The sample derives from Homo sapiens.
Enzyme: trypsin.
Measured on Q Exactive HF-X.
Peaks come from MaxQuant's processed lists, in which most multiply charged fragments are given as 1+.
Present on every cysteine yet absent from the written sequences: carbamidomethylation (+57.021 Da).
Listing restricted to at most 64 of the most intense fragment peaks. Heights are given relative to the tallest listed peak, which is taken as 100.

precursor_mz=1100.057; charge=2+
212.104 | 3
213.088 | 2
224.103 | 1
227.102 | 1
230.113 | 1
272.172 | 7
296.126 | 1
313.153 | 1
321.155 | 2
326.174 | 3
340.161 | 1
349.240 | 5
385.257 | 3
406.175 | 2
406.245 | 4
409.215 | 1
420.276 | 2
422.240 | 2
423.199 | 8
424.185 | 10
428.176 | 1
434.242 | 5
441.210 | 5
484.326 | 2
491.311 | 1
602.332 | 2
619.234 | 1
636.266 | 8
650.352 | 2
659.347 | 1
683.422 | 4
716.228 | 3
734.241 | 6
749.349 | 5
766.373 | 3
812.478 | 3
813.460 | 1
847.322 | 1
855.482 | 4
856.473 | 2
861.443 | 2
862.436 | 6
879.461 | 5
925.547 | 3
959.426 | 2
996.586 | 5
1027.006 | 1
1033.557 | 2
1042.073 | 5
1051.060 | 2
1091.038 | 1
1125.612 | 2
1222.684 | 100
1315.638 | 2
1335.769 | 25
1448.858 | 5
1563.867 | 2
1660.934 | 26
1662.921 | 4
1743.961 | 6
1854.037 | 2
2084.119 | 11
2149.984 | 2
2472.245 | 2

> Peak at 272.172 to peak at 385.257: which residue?
Here the gap is 113.085, a match for leucine or isoleucine (L/I) with its residue mass of 113.084.

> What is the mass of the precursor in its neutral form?
The m/z less the proton mass (1.00728), all multiplied by 2, is 2198.099 Da.

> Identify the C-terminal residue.
Arginine (R)

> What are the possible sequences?
QTQT[Phospho]PDLLPEALEAQVLPR [0.99]

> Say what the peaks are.
272.172: y2; 385.257: y3; 484.326: y4; 683.422: y6; 925.547: y8; 996.586: y9; 1222.684: y11; 1335.769: y12; 1448.858: y13; 1563.867: y14; 1660.934: y15; 230.113: b2; 1743.961: y16-H3PO4; 212.104: b2-H2O; 213.088: b2-NH3; 340.161: b3-H2O; 441.210: b4-H3PO4; 734.241: b6-NH3; 766.373: b7-H3PO4; 847.322: b7-NH3; 879.461: b8-H3PO4; 959.426: b8-H2O; 1051.060: prec-H3PO4 2+; 227.102: internal PE; 326.174: internal PDL

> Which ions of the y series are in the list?
y2, y3, y4, y6, y8, y9, y11, y12, y13, y14 and y15.

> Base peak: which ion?
At m/z 1222.684 the ion is y11, which denotes the last 11 residues (PEALEAQVLPR), charge 1+.